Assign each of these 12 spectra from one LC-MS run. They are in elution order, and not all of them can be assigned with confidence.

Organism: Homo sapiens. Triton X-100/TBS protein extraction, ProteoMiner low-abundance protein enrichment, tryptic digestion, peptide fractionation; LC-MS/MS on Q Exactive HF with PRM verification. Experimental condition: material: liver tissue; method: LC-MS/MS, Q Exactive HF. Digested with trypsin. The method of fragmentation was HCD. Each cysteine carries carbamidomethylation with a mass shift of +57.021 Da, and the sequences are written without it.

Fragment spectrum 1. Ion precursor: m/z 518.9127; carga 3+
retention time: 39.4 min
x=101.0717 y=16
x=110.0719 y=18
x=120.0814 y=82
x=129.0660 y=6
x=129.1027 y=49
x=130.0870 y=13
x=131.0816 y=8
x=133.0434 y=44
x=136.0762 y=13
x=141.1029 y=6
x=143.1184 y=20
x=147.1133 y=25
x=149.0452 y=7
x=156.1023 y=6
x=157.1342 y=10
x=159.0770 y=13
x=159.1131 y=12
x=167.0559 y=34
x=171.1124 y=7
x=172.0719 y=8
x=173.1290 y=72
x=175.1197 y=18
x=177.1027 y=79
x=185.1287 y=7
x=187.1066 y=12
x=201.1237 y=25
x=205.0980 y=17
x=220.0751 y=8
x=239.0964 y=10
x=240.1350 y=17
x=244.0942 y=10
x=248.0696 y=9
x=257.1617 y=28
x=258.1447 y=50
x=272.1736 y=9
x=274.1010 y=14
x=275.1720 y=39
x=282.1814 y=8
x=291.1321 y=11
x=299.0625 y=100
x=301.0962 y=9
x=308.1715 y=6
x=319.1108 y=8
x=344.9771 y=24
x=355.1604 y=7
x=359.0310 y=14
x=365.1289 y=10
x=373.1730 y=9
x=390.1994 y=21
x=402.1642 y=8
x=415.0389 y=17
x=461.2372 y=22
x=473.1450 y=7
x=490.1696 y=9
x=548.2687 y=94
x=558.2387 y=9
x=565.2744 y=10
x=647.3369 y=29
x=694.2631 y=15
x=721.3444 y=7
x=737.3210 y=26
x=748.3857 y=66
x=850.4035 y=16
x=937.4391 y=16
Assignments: 147.11 (y1) | 275.17 (y2) | 390.20 (y3) | 461.24 (y4) | 548.27 (y5) | 647.34 (y6) | 748.39 (y7) | 205.10 (b2) | 365.13 (b3) | 694.26 (b7) | 129.10 (y1-H2O) | 130.09 (y1-NH3) | 257.16 (y2-H2O) | 258.14 (y2-NH3) | 373.17 (y3-NH3) | 177.10 (a2) | 131.08 (SA-CO internal) | 143.12 (GI-CO internal) | 159.08 (SA internal) | 159.11 (VS-CO internal) | 171.11 (GI internal) | 172.07 (NG internal) | 173.13 (TV-CO internal) | 187.11 (VS internal) | 201.12 (TV internal) | 220.08 (CS-CO internal) | 244.09 (DQ internal) | 248.07 (CS internal) | 301.10 (CSA-H2O internal) | 319.11 (CSA internal) | 402.16 (SADQ internal) | 101.07 (immonium Q) | 120.08 (immonium F) | 133.04 (immonium C(cam))
Best candidate: GFCSANGITVSADQK (confidence 0.99)

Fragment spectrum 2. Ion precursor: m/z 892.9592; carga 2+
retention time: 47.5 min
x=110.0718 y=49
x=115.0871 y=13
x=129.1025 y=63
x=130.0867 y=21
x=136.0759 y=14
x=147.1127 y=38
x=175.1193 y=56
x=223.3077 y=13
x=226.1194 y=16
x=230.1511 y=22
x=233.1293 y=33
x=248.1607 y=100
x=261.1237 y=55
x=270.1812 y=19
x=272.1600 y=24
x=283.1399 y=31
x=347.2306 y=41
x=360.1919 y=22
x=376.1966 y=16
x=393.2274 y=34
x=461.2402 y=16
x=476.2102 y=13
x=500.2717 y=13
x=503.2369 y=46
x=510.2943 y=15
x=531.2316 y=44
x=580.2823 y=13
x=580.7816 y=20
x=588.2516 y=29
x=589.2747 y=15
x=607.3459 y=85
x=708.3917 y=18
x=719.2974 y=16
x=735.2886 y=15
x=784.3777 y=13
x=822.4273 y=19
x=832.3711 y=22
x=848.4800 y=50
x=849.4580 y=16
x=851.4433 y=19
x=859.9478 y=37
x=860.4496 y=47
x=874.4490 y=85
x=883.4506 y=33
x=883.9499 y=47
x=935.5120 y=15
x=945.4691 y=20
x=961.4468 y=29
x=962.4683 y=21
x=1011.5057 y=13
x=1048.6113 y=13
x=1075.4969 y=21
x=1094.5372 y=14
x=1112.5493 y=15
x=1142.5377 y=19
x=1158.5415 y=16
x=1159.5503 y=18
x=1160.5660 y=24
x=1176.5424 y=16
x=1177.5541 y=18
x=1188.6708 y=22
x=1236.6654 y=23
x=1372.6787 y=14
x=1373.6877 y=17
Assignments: 147.11 (y1) | 248.16 (y2) | 347.23 (y3) | 510.29 (y4) | 607.35 (y5) | 708.39 (y6) | 822.43 (y7) | 935.51 (y8) | 1048.61 (y9) | 1236.67 (y11) | 283.14 (b3) | 129.10 (y1-H2O) | 130.09 (y1-NH3) | 230.15 (y2-H2O) | 531.23 (b5-NH3) | 588.25 (b6-NH3) | 719.30 (b7-NH3) | 832.37 (b8-NH3) | 945.47 (b9-NH3) | 580.28 (b11-H2O^2+) | 580.78 (b11-NH3^2+) | 883.45 (precursor-H2O^2+) | 883.95 (precursor-NH3^2+) | 226.12 (PQ internal) | 233.13 (PY-CO internal) | 261.12 (PY internal) | 360.19 (PYV internal) | 461.24 (TPYV internal) | 476.21 (NTPY internal) | 110.07 (immonium H) | 136.08 (immonium Y)
Best candidate: QGPQHGMLINTPYVTK via the M+1 peak (confidence 0.65) / QGPQ[+0.9840]HGMLINTPYVTK (confidence 0.20)

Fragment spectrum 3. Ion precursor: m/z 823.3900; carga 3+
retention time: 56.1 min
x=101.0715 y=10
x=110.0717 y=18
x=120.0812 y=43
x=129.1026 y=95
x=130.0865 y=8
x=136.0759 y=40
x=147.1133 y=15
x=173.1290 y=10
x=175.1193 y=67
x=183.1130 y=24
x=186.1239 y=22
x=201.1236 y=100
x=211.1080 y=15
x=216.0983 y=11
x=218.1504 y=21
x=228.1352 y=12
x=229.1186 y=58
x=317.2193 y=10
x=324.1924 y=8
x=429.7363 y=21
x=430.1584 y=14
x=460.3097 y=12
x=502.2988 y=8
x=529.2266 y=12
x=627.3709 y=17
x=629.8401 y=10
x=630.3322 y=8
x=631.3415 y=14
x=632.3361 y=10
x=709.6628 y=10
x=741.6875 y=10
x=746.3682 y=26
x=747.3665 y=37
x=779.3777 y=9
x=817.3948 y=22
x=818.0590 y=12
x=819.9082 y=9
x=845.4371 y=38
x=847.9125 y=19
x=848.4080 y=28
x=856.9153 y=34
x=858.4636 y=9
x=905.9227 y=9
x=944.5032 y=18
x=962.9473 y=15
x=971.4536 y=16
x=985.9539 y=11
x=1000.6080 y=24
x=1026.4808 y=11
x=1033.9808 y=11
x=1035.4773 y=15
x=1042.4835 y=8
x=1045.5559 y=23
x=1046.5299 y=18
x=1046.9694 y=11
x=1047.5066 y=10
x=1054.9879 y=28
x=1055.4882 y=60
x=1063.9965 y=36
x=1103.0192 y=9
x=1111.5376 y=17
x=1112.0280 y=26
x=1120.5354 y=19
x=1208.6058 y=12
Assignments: 175.12 (y1) | 858.46 (y6) | 429.74 (y6^2+) | 856.92 (y13^2+) | 971.45 (y15^2+) | 1035.48 (y17^2+) | 1064.00 (y18^2+) | 709.66 (y18^3+) | 1120.54 (y19^2+) | 229.12 (b2) | 847.91 (y13-H2O^2+) | 848.41 (y13-NH3^2+) | 905.92 (y14-NH3^2+) | 962.95 (y15-NH3^2+) | 1026.48 (y17-H2O^2+) | 1054.99 (y18-H2O^2+) | 1055.49 (y18-NH3^2+) | 1111.54 (y19-H2O^2+) | 1112.03 (y19-NH3^2+) | 211.11 (b2-H2O) | 324.19 (b3-H2O) | 201.12 (a2) | 817.39 (precursor-H2O^3+) | 228.14 (LGG internal) | 101.07 (immonium Q) | 120.08 (immonium F) | 136.08 (immonium Y)
Best candidate: EVLGGANDGCLYVFDREQNRR (confidence 0.90)

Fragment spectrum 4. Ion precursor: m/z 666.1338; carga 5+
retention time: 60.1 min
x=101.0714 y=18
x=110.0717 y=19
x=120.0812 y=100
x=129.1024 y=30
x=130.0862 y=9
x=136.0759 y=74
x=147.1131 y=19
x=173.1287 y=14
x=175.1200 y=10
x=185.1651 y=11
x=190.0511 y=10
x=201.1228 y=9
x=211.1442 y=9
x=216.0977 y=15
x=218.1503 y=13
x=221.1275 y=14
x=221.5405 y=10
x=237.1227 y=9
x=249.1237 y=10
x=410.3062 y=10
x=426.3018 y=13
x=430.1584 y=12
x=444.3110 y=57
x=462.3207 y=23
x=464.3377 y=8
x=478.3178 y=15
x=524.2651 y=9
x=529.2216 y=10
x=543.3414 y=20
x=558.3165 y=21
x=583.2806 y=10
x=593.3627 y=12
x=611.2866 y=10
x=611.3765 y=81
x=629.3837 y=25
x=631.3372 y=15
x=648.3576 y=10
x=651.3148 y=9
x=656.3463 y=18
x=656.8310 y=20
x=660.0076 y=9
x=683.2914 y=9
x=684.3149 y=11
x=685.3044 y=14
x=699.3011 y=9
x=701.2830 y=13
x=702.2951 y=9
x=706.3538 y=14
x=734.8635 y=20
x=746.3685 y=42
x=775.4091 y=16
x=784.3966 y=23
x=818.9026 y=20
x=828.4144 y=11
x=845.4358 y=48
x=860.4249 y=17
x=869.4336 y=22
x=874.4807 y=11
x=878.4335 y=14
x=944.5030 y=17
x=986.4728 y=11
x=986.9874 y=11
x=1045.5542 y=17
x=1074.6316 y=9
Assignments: 147.11 (y1) | 218.15 (y2) | 631.34 (y6) | 746.37 (y7) | 845.44 (y8) | 944.50 (y9) | 1045.55 (y10) | 249.12 (b2) | 583.28 (b10^2+) | 706.35 (b12^2+) | 734.86 (b13^2+) | 784.40 (b14^2+) | 878.43 (b16^2+) | 129.10 (y1-H2O) | 130.09 (y1-NH3) | 201.12 (y2-NH3) | 828.41 (y8-NH3) | 818.90 (b15-H2O^2+) | 869.43 (b16-H2O^2+) | 986.47 (b18-H2O^2+) | 221.13 (a2) | 211.14 (PI internal) | 216.10 (SQ internal) | 430.16 (DENA internal) | 101.07 (immonium Q) | 110.07 (immonium H) | 120.08 (immonium F) | 136.08 (immonium Y)
Best candidate: FTCSGKPIHHFVGVSTFSQYTVVDENAVAK via the M+1 peak (confidence 0.90)

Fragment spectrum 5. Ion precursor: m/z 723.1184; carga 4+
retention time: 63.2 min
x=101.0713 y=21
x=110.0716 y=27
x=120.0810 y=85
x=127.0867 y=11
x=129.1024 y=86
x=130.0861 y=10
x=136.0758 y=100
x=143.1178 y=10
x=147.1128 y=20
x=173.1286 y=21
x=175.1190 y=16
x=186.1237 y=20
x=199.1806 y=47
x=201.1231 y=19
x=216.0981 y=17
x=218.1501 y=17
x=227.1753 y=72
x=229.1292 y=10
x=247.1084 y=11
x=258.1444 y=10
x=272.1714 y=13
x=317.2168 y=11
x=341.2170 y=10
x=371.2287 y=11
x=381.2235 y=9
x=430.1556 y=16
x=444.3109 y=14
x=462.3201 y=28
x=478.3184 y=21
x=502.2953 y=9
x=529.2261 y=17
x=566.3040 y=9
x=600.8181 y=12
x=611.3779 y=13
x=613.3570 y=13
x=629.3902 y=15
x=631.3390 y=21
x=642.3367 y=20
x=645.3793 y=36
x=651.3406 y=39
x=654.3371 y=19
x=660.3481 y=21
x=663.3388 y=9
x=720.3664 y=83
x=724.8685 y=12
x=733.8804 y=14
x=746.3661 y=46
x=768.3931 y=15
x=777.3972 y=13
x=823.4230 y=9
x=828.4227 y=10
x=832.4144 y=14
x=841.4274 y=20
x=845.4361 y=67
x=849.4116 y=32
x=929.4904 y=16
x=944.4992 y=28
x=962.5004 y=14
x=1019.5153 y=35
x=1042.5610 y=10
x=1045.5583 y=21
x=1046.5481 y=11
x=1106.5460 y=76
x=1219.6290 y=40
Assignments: 147.11 (y1) | 218.15 (y2) | 317.22 (y3) | 502.30 (y5) | 631.34 (y6) | 746.37 (y7) | 845.44 (y8) | 944.50 (y9) | 1045.56 (y10) | 229.13 (b2) | 566.30 (b10^2+) | 660.35 (b12^2+) | 733.88 (b13^2+) | 777.40 (b14^2+) | 841.43 (b15^2+) | 129.10 (y1-H2O) | 130.09 (y1-NH3) | 201.12 (y2-NH3) | 371.23 (y4-NH3) | 600.82 (b11-H2O^2+) | 651.34 (b12-H2O^2+) | 724.87 (b13-H2O^2+) | 768.39 (b14-H2O^2+) | 832.41 (b15-H2O^2+) | 216.10 (SQ internal) | 430.16 (DENA internal) | 101.07 (immonium Q) | 110.07 (immonium H) | 120.08 (immonium F) | 136.08 (immonium Y)
Best candidate: [+43.0058]-GKPIHHFLGTSTFSQYTVVDENAVAK (confidence 0.99)

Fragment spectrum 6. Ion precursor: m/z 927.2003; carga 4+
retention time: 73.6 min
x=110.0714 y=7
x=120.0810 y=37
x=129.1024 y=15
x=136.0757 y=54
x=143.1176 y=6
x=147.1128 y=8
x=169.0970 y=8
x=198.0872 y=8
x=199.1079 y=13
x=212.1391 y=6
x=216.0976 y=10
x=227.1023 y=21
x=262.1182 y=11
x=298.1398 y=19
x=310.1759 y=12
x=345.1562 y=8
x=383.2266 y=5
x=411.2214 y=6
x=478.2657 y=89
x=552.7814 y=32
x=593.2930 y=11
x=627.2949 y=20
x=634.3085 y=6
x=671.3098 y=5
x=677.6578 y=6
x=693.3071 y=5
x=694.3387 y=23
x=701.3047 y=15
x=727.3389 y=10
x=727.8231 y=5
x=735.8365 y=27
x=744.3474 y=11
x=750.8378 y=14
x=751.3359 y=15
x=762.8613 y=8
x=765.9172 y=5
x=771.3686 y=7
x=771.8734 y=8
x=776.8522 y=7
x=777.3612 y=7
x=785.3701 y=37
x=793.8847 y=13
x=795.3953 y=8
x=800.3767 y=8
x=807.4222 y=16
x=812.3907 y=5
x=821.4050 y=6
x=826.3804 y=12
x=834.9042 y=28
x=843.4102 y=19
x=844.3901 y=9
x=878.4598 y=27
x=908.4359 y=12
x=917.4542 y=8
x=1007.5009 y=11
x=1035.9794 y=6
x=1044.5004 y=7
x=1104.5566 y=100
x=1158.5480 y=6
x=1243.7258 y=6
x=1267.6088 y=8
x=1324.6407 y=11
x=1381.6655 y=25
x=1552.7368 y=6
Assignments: 147.11 (y1) | 310.18 (y2) | 478.27 (y4) | 593.29 (y5) | 694.34 (y6) | 807.42 (y7) | 878.46 (y8) | 1007.50 (y9) | 1104.56 (y10) | 552.78 (y10^2+) | 1267.61 (y11) | 634.31 (y11^2+) | 1324.64 (y12) | 1381.67 (y13) | 129.10 (y1-H2O) | 169.10 (PA internal) | 198.09 (NT-H2O internal) | 199.11 (PE-CO internal) | 216.10 (NT internal) | 227.10 (PE internal) | 262.12 (FN internal) | 298.14 (PEA internal) | 411.22 (PEAI internal) | 627.29 (PEAITD internal) | 110.07 (immonium H) | 120.08 (immonium F) | 136.08 (immonium Y)
Best candidate: [+43.0058]-M[+15.9949]KGYSFGHPSSVAGEVVFNTGLGGYPEAITDPAYK (confidence 0.90)

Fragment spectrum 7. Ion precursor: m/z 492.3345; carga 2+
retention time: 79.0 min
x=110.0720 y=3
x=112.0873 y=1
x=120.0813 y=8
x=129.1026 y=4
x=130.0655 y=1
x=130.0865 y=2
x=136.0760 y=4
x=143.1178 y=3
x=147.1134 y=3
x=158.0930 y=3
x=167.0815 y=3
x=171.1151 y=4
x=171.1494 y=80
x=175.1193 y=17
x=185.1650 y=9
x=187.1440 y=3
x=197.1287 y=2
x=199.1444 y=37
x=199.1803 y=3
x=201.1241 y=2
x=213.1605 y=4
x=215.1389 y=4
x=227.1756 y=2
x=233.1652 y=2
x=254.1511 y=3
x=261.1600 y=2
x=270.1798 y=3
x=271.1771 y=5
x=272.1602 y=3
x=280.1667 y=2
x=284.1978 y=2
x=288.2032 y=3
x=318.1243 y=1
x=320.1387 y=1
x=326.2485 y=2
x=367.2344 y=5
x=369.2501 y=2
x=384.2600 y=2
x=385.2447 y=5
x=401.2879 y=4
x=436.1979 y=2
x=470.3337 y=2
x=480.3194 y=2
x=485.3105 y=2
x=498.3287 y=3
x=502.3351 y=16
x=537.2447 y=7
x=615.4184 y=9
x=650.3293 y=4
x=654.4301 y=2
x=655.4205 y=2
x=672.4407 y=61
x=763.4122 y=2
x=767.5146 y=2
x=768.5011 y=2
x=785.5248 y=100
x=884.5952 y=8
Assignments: 175.12 (y1) | 288.20 (y2) | 401.29 (y3) | 502.34 (y4) | 615.42 (y5) | 672.44 (y6) | 785.52 (y7) | 884.60 (y8) | 199.14 (b2) | 369.25 (b4) | 158.09 (y1-NH3) | 271.18 (y2-NH3) | 384.26 (y3-NH3) | 485.31 (y4-NH3) | 654.43 (y6-H2O) | 655.42 (y6-NH3) | 767.51 (y7-H2O) | 768.50 (y7-NH3) | 171.15 (a2) | 185.17 (VL-CO internal) | 187.14 (LT-CO internal) | 197.13 (LT-H2O internal) | 199.18 (LL-CO internal) | 213.16 (VL internal) | 215.14 (LT internal) | 227.18 (LL internal) | 254.15 (GLT-H2O internal) | 270.18 (VLG internal) | 272.16 (GLT internal) | 284.20 (LGL internal) | 385.24 (LGLT internal) | 112.09 (immonium R-NH3)
Best candidate: VVLGLTLLR (confidence 0.99)

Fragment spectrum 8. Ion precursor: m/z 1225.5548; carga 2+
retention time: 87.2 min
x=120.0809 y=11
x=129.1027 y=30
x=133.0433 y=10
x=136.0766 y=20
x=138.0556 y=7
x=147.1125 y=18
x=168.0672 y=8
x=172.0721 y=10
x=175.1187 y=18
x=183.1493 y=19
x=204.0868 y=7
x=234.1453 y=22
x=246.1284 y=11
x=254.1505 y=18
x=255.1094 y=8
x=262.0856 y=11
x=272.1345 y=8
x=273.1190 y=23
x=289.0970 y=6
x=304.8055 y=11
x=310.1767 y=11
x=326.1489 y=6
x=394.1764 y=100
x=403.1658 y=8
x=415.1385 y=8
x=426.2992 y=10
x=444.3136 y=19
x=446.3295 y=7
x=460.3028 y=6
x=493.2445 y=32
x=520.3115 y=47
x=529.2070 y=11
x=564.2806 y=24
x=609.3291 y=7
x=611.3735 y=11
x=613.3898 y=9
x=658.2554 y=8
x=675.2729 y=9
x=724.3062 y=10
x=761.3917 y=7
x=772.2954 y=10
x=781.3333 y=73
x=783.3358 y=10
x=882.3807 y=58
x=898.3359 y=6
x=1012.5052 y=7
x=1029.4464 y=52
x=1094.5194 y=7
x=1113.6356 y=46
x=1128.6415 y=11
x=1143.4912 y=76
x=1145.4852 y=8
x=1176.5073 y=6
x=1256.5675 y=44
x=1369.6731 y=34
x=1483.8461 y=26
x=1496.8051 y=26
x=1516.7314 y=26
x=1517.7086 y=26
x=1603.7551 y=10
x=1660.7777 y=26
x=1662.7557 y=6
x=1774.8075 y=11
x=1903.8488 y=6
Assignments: 147.11 (y1) | 234.15 (y2) | 394.18 (y3) | 493.24 (y4) | 564.28 (y5) | 724.31 (y6) | 781.33 (y7) | 882.38 (y8) | 1029.45 (y9) | 1143.49 (y10) | 1256.57 (y11) | 1369.67 (y12) | 1516.73 (y13) | 1603.76 (y14) | 1660.78 (y15) | 1774.81 (y16) | 1903.85 (y17) | 172.07 (b2) | 273.12 (b3) | 675.27 (b6) | 129.10 (y1-H2O) | 255.11 (b3-H2O) | 415.14 (b4-H2O) | 529.21 (b5-NH3) | 658.26 (b6-NH3) | 772.30 (b7-NH3) | 1176.51 (b11-NH3) | 262.09 (TC internal) | 289.10 (GCA internal) | 403.17 (CLE internal) | 120.08 (immonium F) | 133.04 (immonium C(cam))
Best candidate: GNTCLENGSFLLNFTGCAVCSK via the M+1 peak (confidence 0.90)

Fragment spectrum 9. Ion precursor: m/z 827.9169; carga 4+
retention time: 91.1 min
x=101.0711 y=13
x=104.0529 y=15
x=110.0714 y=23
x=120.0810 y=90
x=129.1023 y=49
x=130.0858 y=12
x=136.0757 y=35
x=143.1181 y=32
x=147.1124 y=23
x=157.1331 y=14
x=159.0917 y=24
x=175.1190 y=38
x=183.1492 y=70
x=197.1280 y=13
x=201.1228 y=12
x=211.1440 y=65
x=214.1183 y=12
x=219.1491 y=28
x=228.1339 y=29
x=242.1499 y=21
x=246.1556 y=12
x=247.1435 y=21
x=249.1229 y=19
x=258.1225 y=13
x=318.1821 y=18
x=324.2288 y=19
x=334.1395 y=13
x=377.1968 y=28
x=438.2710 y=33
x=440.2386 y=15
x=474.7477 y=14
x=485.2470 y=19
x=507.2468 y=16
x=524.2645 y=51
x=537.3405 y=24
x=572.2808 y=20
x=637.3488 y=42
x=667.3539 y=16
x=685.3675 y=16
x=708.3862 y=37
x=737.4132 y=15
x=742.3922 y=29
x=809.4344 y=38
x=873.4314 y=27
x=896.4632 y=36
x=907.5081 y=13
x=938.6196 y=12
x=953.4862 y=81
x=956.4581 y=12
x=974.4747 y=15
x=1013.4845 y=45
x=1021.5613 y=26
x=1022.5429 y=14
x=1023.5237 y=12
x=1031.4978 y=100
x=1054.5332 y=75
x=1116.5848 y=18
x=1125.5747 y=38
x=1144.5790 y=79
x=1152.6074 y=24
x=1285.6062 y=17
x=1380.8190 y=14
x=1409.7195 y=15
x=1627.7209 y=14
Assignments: 175.12 (y1) | 246.16 (y2) | 377.20 (y3) | 524.26 (y4) | 637.35 (y5) | 708.39 (y6) | 809.43 (y7) | 896.46 (y8) | 953.49 (y9) | 1054.53 (y10) | 1125.57 (y11) | 1285.61 (y12) | 1627.72 (y15) | 485.25 (b4) | 572.28 (b5) | 685.37 (b6) | 742.39 (b7) | 873.43 (b8) | 974.47 (b9) | 1031.50 (b10) | 1144.58 (b11) | 667.35 (b6-H2O) | 956.46 (b9-H2O) | 1013.48 (b10-H2O) | 157.13 (a2) | 1116.58 (a11) | 183.15 (IP-CO internal) | 201.12 (SL internal) | 211.14 (IP internal) | 214.12 (NV internal) | 228.13 (IN internal) | 324.23 (IPI internal) | 438.27 (PIIN internal) | 537.34 (PIINV internal) | 104.05 (immonium M) | 110.07 (immonium H) | 120.08 (immonium F) | 136.08 (immonium Y)
Best candidate: AIYHSLGMTGIPIINVNNNCATGSTALFMAR via the M+1 peak (confidence 0.90)
Looks chimeric with: FVAWMNGLSVYQIK [z=2] - 147.11 (y1) | 247.14 (b2) | 318.18 (b3) | 1021.56 (y9) | 1152.61 (y10) | 1409.72 (y12)

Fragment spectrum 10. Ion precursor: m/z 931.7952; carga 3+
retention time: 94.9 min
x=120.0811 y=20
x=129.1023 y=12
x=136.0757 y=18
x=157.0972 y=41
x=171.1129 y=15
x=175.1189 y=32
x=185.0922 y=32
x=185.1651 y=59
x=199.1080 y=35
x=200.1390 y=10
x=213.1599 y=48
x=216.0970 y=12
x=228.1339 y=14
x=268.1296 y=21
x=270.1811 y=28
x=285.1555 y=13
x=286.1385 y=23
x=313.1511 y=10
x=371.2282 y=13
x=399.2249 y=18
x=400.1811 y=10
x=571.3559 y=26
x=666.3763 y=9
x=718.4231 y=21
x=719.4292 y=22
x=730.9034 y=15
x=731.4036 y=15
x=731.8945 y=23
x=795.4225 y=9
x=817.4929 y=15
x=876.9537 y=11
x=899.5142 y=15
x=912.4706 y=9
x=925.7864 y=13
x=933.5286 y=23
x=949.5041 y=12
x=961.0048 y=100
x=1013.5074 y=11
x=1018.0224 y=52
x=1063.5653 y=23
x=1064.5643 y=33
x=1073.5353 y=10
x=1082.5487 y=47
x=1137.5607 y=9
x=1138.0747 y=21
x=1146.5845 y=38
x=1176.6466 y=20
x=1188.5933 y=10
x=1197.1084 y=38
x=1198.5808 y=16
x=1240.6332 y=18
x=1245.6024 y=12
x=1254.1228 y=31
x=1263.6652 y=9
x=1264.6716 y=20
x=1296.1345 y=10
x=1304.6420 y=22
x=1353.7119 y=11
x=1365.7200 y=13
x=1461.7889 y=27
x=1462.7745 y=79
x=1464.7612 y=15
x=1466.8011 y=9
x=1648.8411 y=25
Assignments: 175.12 (y1) | 899.51 (y7) | 666.38 (y10^2+) | 730.90 (y11^2+) | 795.42 (y12^2+) | 876.95 (y13^2+) | 912.47 (y14^2+) | 961.00 (y15^2+) | 1018.02 (y16^2+) | 1082.55 (y17^2+) | 1146.58 (y18^2+) | 1197.11 (y19^2+) | 1254.12 (y20^2+) | 1304.64 (y21^2+) | 185.09 (b2) | 286.14 (b3) | 400.18 (b4) | 1073.54 (y17-H2O^2+) | 1137.56 (y18-H2O^2+) | 1138.07 (y18-NH3^2+) | 1188.59 (y19-NH3^2+) | 1245.60 (y20-NH3^2+) | 1296.13 (y21-NH3^2+) | 268.13 (b3-H2O) | 157.10 (a2) | 925.79 (precursor-NH3^3+) | 171.11 (PT-CO internal) | 199.11 (PT internal) | 216.10 (TN internal) | 313.15 (PTN internal) | 136.08 (immonium Y) | 731.40 (y11^2+ iso1)
Best candidate: SPTNTQENPAYEEYIRPLLQSWR via the M+1 peak (confidence 0.90)

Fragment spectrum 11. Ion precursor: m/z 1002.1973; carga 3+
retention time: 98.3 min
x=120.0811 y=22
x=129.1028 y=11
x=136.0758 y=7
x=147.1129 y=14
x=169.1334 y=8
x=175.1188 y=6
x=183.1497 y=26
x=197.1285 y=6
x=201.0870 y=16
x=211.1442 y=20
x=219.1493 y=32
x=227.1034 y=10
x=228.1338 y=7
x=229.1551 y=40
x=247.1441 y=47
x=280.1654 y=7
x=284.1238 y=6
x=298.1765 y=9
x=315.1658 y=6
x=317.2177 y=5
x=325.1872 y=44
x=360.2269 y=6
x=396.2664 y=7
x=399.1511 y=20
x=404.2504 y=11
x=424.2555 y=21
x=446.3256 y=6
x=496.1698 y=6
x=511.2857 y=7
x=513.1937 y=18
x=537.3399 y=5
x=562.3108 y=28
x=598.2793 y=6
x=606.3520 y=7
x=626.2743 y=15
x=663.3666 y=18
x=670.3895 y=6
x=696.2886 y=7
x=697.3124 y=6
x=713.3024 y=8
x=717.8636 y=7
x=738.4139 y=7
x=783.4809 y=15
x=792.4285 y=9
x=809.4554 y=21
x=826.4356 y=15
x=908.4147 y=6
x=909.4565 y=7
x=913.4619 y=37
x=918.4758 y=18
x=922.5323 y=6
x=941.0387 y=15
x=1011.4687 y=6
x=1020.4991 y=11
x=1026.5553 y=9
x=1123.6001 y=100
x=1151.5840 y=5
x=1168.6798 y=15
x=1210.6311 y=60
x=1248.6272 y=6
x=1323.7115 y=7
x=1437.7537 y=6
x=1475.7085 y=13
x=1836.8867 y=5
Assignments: 147.11 (y1) | 317.22 (y3) | 404.25 (y4) | 562.31 (y6) | 663.37 (y7) | 826.44 (y8) | 913.46 (y9) | 1026.56 (y10) | 1123.60 (y11) | 1210.63 (y12) | 1323.71 (y13) | 1437.75 (y14) | 247.14 (b2) | 360.23 (b3) | 783.48 (b7) | 1168.68 (b11) | 129.10 (y1-H2O) | 229.16 (y2-NH3) | 909.46 (y18-H2O^2+) | 1151.58 (y23-H2O^2+) | 219.15 (a2) | 183.15 (LP-CO internal) | 211.14 (LP internal) | 227.10 (PE internal) | 228.13 (LN internal) | 280.17 (LSP-H2O internal) | 284.12 (PEG internal) | 298.18 (LSP internal) | 315.17 (SLN internal) | 325.19 (PLN internal) | 399.15 (PEGD internal) | 424.26 (PLNV internal) | 511.29 (PLNVS internal) | 513.19 (PEGDN internal) | 626.27 (PEGDNL internal) | 120.08 (immonium F) | 136.08 (immonium Y)
Best candidate: FVLPLNVSLNAPEGDNLSPLSYTSASAVK via the M+1 peak (confidence 0.90)

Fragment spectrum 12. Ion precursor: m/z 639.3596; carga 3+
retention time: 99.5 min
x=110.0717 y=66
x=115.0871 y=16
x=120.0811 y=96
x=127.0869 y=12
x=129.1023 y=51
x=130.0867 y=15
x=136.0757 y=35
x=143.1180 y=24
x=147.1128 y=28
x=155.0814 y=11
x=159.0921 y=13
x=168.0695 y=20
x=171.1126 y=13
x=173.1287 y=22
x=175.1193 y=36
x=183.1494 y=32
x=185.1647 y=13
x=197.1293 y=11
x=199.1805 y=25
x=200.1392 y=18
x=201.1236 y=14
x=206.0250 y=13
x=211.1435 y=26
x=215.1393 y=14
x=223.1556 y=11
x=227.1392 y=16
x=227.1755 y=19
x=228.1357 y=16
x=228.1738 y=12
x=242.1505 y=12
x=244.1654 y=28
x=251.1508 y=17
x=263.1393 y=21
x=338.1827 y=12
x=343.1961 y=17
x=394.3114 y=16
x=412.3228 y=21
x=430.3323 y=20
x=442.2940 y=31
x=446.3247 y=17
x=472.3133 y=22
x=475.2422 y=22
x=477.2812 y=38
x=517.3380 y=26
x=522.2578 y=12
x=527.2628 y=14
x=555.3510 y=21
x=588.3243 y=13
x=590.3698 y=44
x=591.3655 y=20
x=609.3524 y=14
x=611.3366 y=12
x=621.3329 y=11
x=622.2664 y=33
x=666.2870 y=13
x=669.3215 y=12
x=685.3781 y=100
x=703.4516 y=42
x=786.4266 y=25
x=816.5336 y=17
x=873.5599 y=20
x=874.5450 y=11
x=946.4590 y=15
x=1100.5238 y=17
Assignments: 175.12 (y1) | 338.18 (y2) | 475.24 (y3) | 588.32 (y4) | 685.38 (y5) | 343.20 (y5^2+) | 786.43 (y6) | 946.46 (y7) | 522.26 (y8^2+) | 1100.52 (y9) | 227.14 (b2) | 477.28 (b4) | 590.37 (b5) | 703.45 (b6) | 816.53 (b7) | 873.56 (b8) | 110.07 (immonium H) | 136.08 (immonium Y)
Best candidate: [+42.0106]-LALHLLLGPCTPIHYR (confidence 0.99)